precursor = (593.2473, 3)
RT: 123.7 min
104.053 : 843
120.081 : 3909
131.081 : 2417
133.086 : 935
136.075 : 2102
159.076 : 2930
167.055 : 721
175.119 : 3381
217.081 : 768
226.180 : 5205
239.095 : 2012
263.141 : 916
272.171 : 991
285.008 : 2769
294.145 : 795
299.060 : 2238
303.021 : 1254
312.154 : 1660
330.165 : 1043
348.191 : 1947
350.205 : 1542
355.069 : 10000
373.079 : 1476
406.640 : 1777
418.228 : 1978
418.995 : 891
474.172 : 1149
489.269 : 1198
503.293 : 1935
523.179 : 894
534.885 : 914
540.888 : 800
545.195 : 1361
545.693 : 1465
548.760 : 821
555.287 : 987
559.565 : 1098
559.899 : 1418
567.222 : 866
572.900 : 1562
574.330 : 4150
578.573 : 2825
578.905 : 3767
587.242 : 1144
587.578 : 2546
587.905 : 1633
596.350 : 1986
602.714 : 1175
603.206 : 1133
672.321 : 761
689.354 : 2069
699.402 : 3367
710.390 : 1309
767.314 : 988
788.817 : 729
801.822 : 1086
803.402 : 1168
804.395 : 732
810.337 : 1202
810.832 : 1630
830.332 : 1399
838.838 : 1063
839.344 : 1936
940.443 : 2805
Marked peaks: 175.119 [y1], 503.293 [y4], 574.330 [y5], 689.354 [y6], 803.402 [y7], 810.337 [y14++], 838.838 [y15++], 559.565 [y15+++], 159.076 [b2], 672.321 [y6-NH3], 801.822 [y14-NH3++], 830.332 [y15-NH3++], 131.081 [a2], 587.242 [parent-H2O+++], 587.578 [parent-NH3+++], 136.075 [imm. Y], 559.899 [y15+++ isotope], 810.832 [y14++ isotope], 839.344 [y15++ isotope]
Putative peptide: TGSGDIENYNDATQVR and a calcium ion in place of two protons (+37.947 Da), position not fixed by the fragments
Chance of being right: 0.40
Observed mass: 1776.720 Da

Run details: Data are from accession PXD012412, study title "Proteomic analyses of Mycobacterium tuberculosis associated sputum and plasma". Species listed for the study: Mycobacterium tuberculosis and Homo sapiens. Proteins digested by filter-aided sample preparation (FASP) with trypsin; shotgun LC-MS/MS on an Ultimate 3000 nano-LC coupled to a Q Exactive mass spectrometer, data-dependent acquisition. Sample details: material: blood plasma; extract: FASP tryptic digest. The protein sample was treated with trypsin for digestion. Spectra from Q Exactive, fragmentation method HCD.